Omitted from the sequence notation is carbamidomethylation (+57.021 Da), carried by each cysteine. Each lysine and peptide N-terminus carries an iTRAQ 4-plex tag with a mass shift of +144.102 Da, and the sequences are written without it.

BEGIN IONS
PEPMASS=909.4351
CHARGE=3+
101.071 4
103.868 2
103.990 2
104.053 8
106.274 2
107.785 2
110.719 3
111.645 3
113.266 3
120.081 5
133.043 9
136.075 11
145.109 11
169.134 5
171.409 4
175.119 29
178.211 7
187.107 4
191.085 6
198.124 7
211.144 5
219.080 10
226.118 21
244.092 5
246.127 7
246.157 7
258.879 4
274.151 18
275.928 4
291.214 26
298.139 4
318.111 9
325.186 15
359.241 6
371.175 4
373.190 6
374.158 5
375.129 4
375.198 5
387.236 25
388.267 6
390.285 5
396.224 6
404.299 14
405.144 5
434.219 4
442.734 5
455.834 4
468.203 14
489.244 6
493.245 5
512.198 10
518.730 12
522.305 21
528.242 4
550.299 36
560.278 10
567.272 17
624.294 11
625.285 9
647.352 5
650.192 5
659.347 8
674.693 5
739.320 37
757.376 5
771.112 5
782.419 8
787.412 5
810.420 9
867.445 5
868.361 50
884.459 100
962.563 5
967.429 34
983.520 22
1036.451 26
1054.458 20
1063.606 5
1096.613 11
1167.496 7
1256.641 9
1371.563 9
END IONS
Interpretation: YCVGDEVSMADVCLVPQVANAER
Match confidence: 90%
PTMs: only the fixed ones | Precursor error: +7.4 ppm | Bonds covered: 18 of 22 | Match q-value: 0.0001 | Residues whose order the peaks leave open: Y1-C2, M9-D11, A21-E22
Annotated peaks: 101.07 = immonium Q | 104.05 = immonium M | 133.04 = immonium C(cam) | 136.08 = immonium Y | 145.11 = whole tag | 175.12 = y1 | 187.11 = VS internal | 191.09 = SM-CO internal | 198.12 = PQ-CO internal | 219.08 = SM internal | 226.12 = PQ internal | 318.11 = MAD internal | 325.19 = VPQ internal | 373.19 = VCL internal | 375.20 = y3 | 396.22 = PQVA internal | 405.14 = SMAD internal | 434.22 = y8-NH3++ | 442.73 = y8++ | 468.20 = b2 | 489.24 = y4 | 560.28 = y5 | 567.27 = b3 | 624.29 = b4 | 659.35 = y6 | 739.32 = b5 | 787.41 = y7 | 868.36 = b6 | 884.46 = y8 | 967.43 = b7 | 983.52 = y9 | 1036.45 = b8-H2O | 1054.46 = b8 | 1096.61 = y10 | 1167.50 = b9-H2O | 1256.64 = y11 | 1371.56 = b11

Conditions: The origin of the sample is Mus musculus. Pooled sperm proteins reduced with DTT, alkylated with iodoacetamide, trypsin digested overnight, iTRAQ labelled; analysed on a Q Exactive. Experimental condition: material: sperm; itraq mix: Cmtm4 knockout and wild type. The protease used was trypsin. Run on Q Exactive.